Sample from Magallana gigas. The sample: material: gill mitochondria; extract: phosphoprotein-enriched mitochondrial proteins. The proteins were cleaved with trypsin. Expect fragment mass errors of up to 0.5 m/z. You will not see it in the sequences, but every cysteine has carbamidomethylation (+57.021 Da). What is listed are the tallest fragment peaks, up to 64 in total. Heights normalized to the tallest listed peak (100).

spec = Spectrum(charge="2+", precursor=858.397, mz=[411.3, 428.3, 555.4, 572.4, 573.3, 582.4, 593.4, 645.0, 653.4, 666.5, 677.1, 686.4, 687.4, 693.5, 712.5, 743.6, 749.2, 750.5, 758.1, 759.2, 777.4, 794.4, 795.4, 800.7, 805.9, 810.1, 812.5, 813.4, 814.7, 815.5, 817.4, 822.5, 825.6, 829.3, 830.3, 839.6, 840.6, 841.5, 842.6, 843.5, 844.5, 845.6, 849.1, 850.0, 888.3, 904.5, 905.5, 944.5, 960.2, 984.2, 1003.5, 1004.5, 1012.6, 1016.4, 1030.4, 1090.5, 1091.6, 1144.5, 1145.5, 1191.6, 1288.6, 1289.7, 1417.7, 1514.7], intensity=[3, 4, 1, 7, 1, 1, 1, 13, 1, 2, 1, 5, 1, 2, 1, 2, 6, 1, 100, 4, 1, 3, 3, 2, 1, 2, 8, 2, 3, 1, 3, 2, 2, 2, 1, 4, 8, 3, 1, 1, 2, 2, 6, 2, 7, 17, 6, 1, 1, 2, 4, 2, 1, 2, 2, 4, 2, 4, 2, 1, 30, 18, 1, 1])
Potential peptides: {"SNPEPTSVSMNPDNVK": "near certain"}
Modifications: none
Matched intensity: 71%
Bond coverage: 8 of 15
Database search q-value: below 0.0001
Residues whose order the peaks leave open: S1-N2, P3-E4, P5-T6, P12-K16
Fragment annotation: 572.4 (y5) | 686.4 (y6) | 817.4 (y7) | 904.5 (y8) | 1003.5 (y9) | 1090.5 (y10) | 1288.6 (y12) | 645.0 (y12^2) | 758.1 (y14^2) | 428.3 (b4) | 812.5 (b8) | 1144.5 (b11) | 411.3 (b4-NH3) | 794.4 (b8-H2O) | 573.3 (y5 isotope) | 687.4 (y6 isotope) | 813.4 (b8 isotope) | 905.5 (y8 isotope) | 1004.5 (y9 isotope) | 1091.6 (y10 isotope) | 1145.5 (b11 isotope) | 1289.7 (y12 isotope)